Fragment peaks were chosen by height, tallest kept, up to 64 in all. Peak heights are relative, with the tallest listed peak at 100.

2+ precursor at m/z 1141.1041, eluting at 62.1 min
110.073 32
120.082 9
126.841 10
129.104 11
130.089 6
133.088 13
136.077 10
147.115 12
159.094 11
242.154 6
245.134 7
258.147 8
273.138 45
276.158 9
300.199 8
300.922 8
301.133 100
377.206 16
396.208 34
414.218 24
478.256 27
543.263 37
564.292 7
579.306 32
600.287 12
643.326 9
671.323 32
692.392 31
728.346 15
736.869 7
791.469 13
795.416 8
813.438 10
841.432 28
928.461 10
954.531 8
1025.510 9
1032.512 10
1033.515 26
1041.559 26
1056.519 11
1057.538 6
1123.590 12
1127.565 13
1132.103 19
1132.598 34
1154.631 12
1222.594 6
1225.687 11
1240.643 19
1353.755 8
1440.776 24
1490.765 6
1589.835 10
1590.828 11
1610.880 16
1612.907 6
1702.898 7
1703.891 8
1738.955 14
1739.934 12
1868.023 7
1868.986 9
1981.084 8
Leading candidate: HYLEGAGLSQAISYVLTTTEK
How sure: 99%
Mods: none
Elemental formula: C102H161N25O34
Matched intensity: 84%
Bonds covered: 19 of 20
Protein match: Phenylalanine--tRNA ligase beta subunit (pheT, A0AAW9K3W0)
Residues the ladder does not order: H1-Y2
Matched peaks:
imm. H 110.073
y1-H2O 129.104
y1-NH3 130.089
imm. Y 136.077
y1 147.115
int AGL 242.154
y2-H2O 258.147
a2 273.138
y2 276.158
b2 301.133
y3 377.206
b3-H2O 396.208
b3 414.218
y4 478.256
b4 543.263
b11^2 564.292
y5 579.306
b5 600.287
a6 643.326
b6 671.323
y6 692.392
b7 728.346
b14-H2O^2 736.869
y7 791.469
b15^2 795.416
a8 813.438
b8 841.432
b9 928.461
y8 954.531
y9 1041.559
b10 1056.519
b11 1127.565
prec-H2O^2 1132.103
prec-NH3^2 1132.598
y10 1154.631
y11 1225.687
b12 1240.643
y12 1353.755
y13 1440.776
b14 1490.765
b15 1589.835
b15 iso1 1590.828
y15 1610.880
b16 1702.898
b16 iso1 1703.891
y17 1738.955
y19 1981.084

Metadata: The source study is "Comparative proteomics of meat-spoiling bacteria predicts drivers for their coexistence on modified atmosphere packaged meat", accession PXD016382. Sample conditions: material: bacterial cells; medium: meat simulation medium; time: exponential growth phase. Digestion: trypsin. Instrument and fragmentation method: Q Exactive HF-X, HCD.